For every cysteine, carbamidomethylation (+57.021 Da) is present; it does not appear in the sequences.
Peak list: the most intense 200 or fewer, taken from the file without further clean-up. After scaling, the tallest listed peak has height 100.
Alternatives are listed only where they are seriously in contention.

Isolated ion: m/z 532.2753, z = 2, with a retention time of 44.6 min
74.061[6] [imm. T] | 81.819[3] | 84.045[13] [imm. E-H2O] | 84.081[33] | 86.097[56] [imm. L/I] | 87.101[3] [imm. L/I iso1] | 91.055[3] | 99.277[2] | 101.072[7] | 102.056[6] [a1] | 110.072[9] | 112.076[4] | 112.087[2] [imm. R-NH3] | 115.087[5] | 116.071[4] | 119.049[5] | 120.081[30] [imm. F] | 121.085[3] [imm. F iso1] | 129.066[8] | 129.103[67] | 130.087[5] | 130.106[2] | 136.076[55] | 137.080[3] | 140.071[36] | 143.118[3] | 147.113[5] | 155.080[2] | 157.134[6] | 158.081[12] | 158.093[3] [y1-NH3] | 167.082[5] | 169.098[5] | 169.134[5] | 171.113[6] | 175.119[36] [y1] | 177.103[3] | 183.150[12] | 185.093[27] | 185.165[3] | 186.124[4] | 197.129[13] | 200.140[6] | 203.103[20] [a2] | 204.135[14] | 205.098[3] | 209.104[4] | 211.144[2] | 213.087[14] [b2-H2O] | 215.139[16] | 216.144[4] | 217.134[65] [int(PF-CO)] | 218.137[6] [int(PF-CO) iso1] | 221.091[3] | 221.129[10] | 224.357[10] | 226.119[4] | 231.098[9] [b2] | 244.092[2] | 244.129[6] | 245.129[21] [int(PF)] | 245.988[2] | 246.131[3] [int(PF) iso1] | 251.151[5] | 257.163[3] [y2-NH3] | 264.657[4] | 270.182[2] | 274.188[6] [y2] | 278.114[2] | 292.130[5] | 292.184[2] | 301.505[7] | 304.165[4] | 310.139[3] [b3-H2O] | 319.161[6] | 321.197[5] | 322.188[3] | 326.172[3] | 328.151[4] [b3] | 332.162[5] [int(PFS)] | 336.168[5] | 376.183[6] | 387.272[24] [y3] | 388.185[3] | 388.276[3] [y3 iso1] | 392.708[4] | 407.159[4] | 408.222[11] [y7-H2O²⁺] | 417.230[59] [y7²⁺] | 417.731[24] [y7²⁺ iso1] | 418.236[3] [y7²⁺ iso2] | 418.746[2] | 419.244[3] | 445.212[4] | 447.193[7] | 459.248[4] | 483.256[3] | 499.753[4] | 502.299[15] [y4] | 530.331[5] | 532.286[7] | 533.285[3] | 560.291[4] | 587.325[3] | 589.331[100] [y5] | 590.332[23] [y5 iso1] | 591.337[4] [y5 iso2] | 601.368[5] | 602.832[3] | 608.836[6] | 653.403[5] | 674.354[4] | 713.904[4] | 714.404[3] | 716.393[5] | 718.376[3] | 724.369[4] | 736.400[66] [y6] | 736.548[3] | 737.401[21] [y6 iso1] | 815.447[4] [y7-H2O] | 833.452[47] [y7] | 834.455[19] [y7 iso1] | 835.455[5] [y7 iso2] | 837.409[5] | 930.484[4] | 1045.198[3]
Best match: ETPFSDIVR 0.99
PTMs: none | Elemental formula: C47H74N12O16 | Calculated mass: 1062.5346 Da | Species: Streptomyces peucetius | Measured neutral mass: 1062.536 Da | Order not shown by the fragments: E1-T2

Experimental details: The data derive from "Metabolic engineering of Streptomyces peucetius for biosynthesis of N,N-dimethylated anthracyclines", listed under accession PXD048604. Sample source (organism): Streptomyces peucetius subsp. caesius. The digest was prepared with trypsin. The spectra come from Q Exactive HF, and fragmentation was by HCD.